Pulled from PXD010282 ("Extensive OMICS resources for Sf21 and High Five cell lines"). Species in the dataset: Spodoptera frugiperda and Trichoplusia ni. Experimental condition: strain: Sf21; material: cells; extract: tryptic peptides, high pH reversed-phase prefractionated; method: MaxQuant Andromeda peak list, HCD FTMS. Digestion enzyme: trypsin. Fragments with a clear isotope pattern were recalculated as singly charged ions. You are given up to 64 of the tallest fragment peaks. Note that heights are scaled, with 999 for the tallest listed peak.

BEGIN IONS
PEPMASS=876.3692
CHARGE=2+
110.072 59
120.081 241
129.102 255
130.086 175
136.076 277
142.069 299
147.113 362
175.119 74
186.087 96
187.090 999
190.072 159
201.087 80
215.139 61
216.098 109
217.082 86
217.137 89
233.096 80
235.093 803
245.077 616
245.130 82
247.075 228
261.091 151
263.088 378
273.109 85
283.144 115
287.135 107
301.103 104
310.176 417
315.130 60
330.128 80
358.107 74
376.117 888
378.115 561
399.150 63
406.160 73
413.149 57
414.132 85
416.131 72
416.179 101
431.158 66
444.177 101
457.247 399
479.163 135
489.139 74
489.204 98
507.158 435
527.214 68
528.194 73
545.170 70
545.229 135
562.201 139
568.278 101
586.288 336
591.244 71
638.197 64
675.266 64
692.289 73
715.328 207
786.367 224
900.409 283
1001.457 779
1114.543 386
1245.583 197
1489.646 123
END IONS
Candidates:
- MMDEMITNAEEFYK, confident
PTMs: none; Formula: C75H114N16O26S3; Theoretical neutral mass: 1750.7252 Da; Error: -0.8 ppm; Matched intensity: 76%; Backbone bonds with an ion: 12 of 13; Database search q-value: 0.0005; Taxon: Spodoptera frugiperda; Precursor neutral mass: 1750.724 Da
Peak assignments: 120.081 F immonium; 129.102 y1-H2O; 130.086 y1-NH3; 136.076 Y immonium; 147.113 y1; 186.087 int. NA; 201.087 int. AE; 215.139 int. IT; 216.098 int. TN; 217.137 int. MI-CO; 233.096 int. EM-CO; 235.093 a2; 245.077 b2-H2O; 245.130 int. MI; 247.075 int. MD; 261.091 int. EM; 263.088 b2; 287.135 int. TNA; 310.176 y2; 315.130 int. NAE; 330.128 int. AEE; 358.107 int. MDE-H2O; 376.117 int. MDE; 378.115 b3; 406.160 int. EEF; 416.179 int. TNAE; 457.247 y3; 479.163 a4; 489.204 int. DEMI; 507.158 b4; 568.278 y4-H2O; 586.288 y4; 638.197 b5; 715.328 y5; 786.367 y6; 900.409 y7; 1001.457 y8; 1114.543 y9; 1245.583 y10; 1489.646 y12